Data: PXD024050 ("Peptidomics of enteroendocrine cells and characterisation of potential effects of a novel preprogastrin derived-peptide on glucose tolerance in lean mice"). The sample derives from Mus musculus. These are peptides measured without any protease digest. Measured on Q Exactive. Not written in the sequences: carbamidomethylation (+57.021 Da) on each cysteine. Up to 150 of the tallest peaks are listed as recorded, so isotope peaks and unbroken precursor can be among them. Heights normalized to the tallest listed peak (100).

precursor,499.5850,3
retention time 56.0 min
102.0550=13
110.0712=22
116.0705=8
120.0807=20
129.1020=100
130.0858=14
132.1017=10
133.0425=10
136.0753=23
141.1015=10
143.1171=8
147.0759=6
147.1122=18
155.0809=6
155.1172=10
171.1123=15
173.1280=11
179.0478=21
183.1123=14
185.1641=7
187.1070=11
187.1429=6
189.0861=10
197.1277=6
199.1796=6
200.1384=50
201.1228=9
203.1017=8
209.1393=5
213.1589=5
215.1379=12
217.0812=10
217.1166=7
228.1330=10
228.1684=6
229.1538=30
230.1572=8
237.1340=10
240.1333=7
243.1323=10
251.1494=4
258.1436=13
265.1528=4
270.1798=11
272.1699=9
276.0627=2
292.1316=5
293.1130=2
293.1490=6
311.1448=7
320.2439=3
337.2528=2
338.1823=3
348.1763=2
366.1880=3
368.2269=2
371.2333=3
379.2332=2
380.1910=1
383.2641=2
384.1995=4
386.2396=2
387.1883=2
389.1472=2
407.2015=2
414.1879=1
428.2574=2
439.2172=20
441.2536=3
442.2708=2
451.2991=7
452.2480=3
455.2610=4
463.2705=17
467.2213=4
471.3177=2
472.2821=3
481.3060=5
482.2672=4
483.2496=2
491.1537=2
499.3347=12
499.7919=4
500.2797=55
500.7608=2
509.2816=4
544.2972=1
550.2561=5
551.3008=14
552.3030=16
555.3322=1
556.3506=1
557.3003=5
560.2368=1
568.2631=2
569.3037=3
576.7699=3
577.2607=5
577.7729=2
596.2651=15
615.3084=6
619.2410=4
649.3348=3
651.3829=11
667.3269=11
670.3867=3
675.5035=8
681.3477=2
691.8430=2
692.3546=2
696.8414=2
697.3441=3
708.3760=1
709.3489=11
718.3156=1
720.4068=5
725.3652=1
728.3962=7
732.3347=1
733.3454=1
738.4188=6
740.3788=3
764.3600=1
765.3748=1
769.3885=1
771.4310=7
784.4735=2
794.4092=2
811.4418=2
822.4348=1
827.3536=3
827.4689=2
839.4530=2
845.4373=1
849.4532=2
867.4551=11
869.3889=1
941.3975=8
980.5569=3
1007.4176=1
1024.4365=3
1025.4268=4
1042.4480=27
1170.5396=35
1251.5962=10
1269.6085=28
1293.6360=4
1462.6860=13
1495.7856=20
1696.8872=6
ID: NLVKTNCDLYEK (0.99)
PTMs: only the fixed ones
Elemental formula: C64H105N17O22S
Error: -0.6 ppm
Explained intensity: 36%
Backbone bonds with an ion: 10 of 11
Source protein: Albumin (Alb, P07724)
Organism: Mus musculus
Order not shown by the fragments: Y10-E11
What each peak is:
- imm(E), 102.0550
- y1-H2O, 129.1020
- y1-NH3, 130.0858
- imm(C(cam)), 133.0425
- imm(Y), 136.0753
- y1, 147.1122
- a2, 200.1384
- b2, 228.1330
- y2-H2O, 258.1436
- internal-CDL, 389.1472
- b7-NH3 2+, 407.2015
- y3, 439.2172
- internal-TNCD, 491.1537
- y4, 552.3030
- y9-H2O 2+, 576.7699
- y9-NH3 2+, 577.2607
- y5, 667.3269
- b6, 670.3867
- y11 2+, 691.8430
- y6, 827.3536
- y7, 941.3975
- y8-H2O, 1024.4365
- y8-NH3, 1025.4268
- y8, 1042.4480
- y9, 1170.5396
- y10-H2O, 1251.5962
- y10, 1269.6085